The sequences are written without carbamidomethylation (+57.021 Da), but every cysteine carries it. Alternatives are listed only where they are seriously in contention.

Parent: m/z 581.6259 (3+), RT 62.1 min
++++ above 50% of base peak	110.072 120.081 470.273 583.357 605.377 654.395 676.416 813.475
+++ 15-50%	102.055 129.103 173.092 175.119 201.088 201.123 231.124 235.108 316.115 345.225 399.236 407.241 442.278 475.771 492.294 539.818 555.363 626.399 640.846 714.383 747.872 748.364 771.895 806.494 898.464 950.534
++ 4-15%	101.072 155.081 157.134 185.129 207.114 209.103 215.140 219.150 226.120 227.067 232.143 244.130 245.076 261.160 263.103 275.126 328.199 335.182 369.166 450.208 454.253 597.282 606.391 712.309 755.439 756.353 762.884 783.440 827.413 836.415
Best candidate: AEDFSDKHHALFLGR (confidence 99%)
Modifications: none
Elemental formula: C78H115N23O23
Error: +1.3 ppm
Measured neutral mass: 1741.856 Da
Assigned peaks: {"immonium F": 120.081, "y7": 813.475, "y6": 676.416, "immonium H": 110.072, "y5": 605.377, "y4": 492.294, "y8": 950.534, "immonium E": 102.055, "a2": 173.092, "y11(2+)": 640.846, "y8(2+)": 475.771, "y12(2+)": 714.383, "y13(2+)": 771.895, "b2": 201.088, "y7(2+)": 407.241, "y1": 175.119, "FS internal": 235.108, "y3": 345.225, "b3": 316.115, "y9(2+)": 539.818, "y2": 232.143, "ED internal": 245.076, "HH internal": 275.126, "y14-H2O(2+)": 827.413, "y14(2+)": 836.415, "DF internal": 263.103, "AL-CO internal": 157.134, "y3-NH3": 328.199, "DK internal": 244.130, "HA internal": 209.103, "AL internal": 185.129, "FS-CO internal": 207.114, "ED-H2O internal": 227.067, "y13-H2O(2+)": 762.884, "LF internal": 261.160}

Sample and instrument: Proteolysis: trypsin. The instrument was Q Exactive HF, and the fragmentation method was HCD.